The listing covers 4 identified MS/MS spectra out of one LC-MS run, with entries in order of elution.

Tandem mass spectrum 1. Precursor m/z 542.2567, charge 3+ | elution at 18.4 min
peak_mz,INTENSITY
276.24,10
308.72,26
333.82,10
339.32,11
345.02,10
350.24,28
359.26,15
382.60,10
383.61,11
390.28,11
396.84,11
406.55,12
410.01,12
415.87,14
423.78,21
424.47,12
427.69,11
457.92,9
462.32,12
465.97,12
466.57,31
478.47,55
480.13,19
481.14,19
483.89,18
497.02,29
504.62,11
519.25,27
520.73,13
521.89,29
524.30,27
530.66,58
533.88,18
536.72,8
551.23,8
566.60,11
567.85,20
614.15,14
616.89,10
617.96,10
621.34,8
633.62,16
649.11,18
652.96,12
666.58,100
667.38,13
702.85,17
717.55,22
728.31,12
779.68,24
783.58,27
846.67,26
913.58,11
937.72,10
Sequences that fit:
- RTDKDTEITC[+71.0371]SER, probability 90%
Explained peaks: {"y5": 666.58, "b9(2+)": 530.66, "b7": 846.67, "y6": 779.68, "b6": 717.55, "b10(2+) or y10-H2O(2+)": 617.96, "parent-H2O(3+)": 536.72}

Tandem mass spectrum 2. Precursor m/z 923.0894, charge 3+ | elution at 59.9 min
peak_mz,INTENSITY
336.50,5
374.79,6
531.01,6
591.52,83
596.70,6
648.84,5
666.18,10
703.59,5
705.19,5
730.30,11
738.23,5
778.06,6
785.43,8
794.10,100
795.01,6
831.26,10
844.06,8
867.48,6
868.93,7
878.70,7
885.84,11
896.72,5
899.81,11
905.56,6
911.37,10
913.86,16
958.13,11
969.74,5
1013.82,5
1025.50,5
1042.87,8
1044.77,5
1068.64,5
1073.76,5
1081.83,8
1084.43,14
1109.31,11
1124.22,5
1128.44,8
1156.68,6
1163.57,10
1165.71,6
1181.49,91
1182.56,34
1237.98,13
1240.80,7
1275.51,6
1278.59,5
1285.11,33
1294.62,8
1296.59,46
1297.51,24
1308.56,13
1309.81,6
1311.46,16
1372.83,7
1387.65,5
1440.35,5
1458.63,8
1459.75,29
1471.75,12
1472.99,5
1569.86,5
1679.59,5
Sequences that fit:
- AKPEGALQNNDGLYDPDC[+71.0371]DESGLFK, probability 90%
Explained peaks: {"b15(2+)": 794.10, "y10": 1181.49, "y10(2+)": 591.52, "y11": 1296.59, "y10+i": 1182.56, "y12": 1459.75, "y11+i": 1297.51, "b24(2+)": 1311.46, "y9": 1084.43, "b13": 1308.56, "b23(2+)": 1237.98, "b14": 1471.75, "b17(2+) or y24(3+)": 899.81, "y12(2+)": 730.30, "b20(2+)": 1109.31, "y10-H2O": 1163.57, "y11-H2O": 1278.59, "y11(2+)": 648.84}

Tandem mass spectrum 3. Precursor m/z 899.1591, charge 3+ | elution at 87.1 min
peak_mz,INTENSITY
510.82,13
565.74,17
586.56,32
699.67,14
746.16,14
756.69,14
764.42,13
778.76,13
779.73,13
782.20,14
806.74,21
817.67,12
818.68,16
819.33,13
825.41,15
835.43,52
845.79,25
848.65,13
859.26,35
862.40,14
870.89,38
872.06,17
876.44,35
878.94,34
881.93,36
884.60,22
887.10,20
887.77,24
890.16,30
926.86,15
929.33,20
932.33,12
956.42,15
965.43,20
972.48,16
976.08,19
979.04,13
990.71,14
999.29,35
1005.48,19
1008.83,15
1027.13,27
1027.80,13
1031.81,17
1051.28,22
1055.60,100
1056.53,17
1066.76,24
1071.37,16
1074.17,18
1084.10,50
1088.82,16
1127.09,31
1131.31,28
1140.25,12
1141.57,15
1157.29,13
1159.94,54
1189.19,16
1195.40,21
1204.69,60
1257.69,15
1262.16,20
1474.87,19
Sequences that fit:
- AAQLIGTC[+71.0371]SQNVAAIQEQVLGLGALR, probability 90%
Explained peaks: {"y10": 1055.60, "b24(2+)": 1204.69, "b21(2+)": 1084.10, "b19(2+)": 999.29, "b17-H2O(2+)": 876.44, "y6": 586.56, "y10+i": 1056.53, "b12": 1257.69, "b11-NH3": 1141.57}

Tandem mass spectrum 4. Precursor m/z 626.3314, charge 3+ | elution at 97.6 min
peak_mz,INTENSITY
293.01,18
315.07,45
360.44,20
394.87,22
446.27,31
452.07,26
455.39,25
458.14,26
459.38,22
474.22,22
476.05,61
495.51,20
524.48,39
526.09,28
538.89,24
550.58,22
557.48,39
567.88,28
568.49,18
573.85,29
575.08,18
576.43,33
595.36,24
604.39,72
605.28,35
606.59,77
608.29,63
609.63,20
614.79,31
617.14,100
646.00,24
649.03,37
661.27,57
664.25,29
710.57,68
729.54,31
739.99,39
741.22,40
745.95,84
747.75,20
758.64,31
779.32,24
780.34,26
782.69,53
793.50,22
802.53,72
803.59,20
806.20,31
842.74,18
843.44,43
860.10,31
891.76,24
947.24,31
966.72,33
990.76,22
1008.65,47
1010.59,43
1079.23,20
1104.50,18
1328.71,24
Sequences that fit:
- GTLC[+71.0371]SMGMVQQLVALVR, probability 90%
Explained peaks: {"b14(2+)": 745.95, "b15(2+)": 802.53, "b11(2+)": 604.39, "b13(2+)": 710.57, "b9(2+)": 476.05, "b12(2+)": 661.27, "y5": 557.48, "y15(2+)": 860.10, "b4": 446.27, "b6": 664.25, "y4": 458.14, "b11-H2O(2+)": 595.36, "b15-H2O(2+)": 793.50}

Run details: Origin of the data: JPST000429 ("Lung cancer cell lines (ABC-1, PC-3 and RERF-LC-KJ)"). The sample material stems from Homo sapiens. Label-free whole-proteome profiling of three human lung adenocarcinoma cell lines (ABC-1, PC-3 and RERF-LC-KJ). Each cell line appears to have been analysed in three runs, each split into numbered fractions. Recorded for this sample: strain: PC-3; material: cells; health: lung adenocarcinoma. Peptides were generated by digestion with trypsin. Acquisition: CID on LTQ Orbitrap. The fragment scans are low resolution (about ±0.5 m/z).